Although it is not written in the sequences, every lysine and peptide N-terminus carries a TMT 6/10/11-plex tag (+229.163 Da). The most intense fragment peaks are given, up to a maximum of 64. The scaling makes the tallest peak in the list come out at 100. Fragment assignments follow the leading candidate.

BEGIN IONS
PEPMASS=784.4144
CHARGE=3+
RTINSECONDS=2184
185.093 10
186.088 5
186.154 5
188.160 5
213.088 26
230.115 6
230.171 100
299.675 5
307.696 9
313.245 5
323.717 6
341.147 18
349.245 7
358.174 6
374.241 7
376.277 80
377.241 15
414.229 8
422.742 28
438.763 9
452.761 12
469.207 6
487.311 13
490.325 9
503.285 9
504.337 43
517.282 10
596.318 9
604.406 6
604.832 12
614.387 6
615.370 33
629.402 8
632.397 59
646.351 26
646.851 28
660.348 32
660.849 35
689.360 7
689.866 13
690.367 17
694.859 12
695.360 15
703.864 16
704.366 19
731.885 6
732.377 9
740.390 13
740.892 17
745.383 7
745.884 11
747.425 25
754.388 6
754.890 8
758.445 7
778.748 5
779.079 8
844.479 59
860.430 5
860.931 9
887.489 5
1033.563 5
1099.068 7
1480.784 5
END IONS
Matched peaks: y1 = 376.277; y2 = 504.337; y3 = 632.397; y4 = 747.425; y5 = 844.479; y5++ = 422.742; b1 = 377.241; b2 = 490.325; b3++ = 323.717; b5++ = 452.761; b6 = 1033.563; b6++ = 517.282; b8++ = 596.318; b9++ = 660.348; b10++ = 703.864; b11++ = 754.388; b13++ = 860.430; y2-NH3 = 487.311; y3-H2O = 614.387; y3-NH3 = 615.370; y5-NH3++ = 414.229; b3-NH3 = 629.402; b4-NH3 = 758.445; b5-NH3 = 887.489; b10-H2O++ = 694.859; b11-H2O++ = 745.383; a1 = 349.245; p-NH3+++ = 778.748; internal PD-CO = 185.093; internal GQ = 186.088; internal PD = 213.088; internal PDQ = 341.147; internal PDQQ = 469.207; whole tag = 230.171; b9++ isotope = 660.849; b10-H2O++ isotope = 695.360; b10++ isotope = 704.366; b11-H2O++ isotope = 745.884; b11++ isotope = 754.890; p-NH3+++ isotope = 779.079; b13++ isotope = 860.931
Shortlist:
1. FLREEETGQSTPDQQK, 99%
Mods: only the fixed ones | Molecular formula: C95[13C]8H165N25[15N]2O35 | Calculated monoisotopic mass: 2350.2170 Da | Mass error: +1.8 ppm | Bonds covered: 13 of 15 | Observed mass: 2350.221 Da | Order not shown by the fragments: T7-G8

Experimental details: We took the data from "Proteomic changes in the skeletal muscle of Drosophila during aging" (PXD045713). The biological source of the sample is Drosophila melanogaster. The enzyme used for digestion was trypsin. Acquisition details: instrument Orbitrap Fusion, fragmentation HCD.